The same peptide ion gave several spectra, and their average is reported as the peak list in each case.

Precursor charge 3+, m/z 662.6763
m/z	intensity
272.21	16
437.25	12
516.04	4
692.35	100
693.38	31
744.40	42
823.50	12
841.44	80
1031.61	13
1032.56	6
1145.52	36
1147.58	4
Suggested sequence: [+229.1629]-IDYAPGGQNPPHTHPR
Confidence in the match: 0.90
Molecular formula: C85[13C]4H133N26[15N]O25 | Calculated monoisotopic mass: 1985.0070 Da | Matched intensity: 96% | Cleavages seen: 5 of 15 | Order not shown by the fragments: I1-A4, P5-Q8, P11-H14, P15-R16
Ions assigned: y2 at 272.21, y6 at 744.40, y7 at 841.44, b4 at 692.35, b8 at 1031.61, b8 2+ at 516.04, b9 at 1145.52, y7-H2O at 823.50, b4 iso1 at 693.38, b8 iso1 at 1032.56

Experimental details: Sample organism: Zea mays. Fragmentation was carried out by CID. Fragments were measured at unit resolution, so match them within 0.5 m/z.